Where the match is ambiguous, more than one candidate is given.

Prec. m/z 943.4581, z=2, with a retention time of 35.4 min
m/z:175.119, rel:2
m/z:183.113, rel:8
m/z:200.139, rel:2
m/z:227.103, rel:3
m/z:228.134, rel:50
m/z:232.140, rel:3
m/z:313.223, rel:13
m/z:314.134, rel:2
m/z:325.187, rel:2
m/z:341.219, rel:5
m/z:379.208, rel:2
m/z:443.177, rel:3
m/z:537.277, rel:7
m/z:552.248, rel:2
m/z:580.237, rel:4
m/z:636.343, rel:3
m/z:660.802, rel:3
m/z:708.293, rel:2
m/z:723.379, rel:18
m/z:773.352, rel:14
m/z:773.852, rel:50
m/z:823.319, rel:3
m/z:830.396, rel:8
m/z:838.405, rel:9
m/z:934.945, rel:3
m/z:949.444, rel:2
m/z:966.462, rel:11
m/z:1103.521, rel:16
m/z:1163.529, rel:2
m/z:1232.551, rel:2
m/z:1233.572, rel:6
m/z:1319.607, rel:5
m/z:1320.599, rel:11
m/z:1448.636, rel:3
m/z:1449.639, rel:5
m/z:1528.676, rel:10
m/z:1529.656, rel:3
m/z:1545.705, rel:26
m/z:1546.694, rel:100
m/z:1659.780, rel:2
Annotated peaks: 175.119 is y1, 200.139 is a3, 227.103 is internal-PE, 228.134 is b3, 232.140 is y2, 313.223 is a4, 314.134 is internal-PES, 341.219 is b4, 379.208 is y3, 443.177 is internal-PESE, 537.277 is y5, 580.237 is internal-PESEH, 636.343 is y6, 708.293 is internal-PESEHQ, 723.379 is y7, 773.352 is y14^2, 838.405 is y8, 934.945 is parent-17^2, 949.444 is y9-17, 966.462 is y9, 1103.521 is y10, 1163.529 is b11, 1319.607 is y12, 1448.636 is y13, 1528.676 is y14-17, 1545.705 is y14
Hits: {"AGVIPESEHQDSVGTFGR": "very high"}
Calculated mass: 1884.8966 Da
Matched intensity: 52%
Bonds covered: 13 of 17
Source protein: Amidase domain-containing protein (SMACR_00040, A0A8S8ZLD5)
Position in protein: 257-274

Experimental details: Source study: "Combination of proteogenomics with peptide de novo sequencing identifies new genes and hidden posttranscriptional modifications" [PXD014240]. Species: Sordaria macrospora. Recorded for this sample: strain: R19027 (wild type); genotype: wild type; genome: PRJNA391581; material: mycelium; time: 7 days; medium: BMM liquid medium; method: trypsin digestion, pH 8. The protein sample was treated with trypsin for digestion.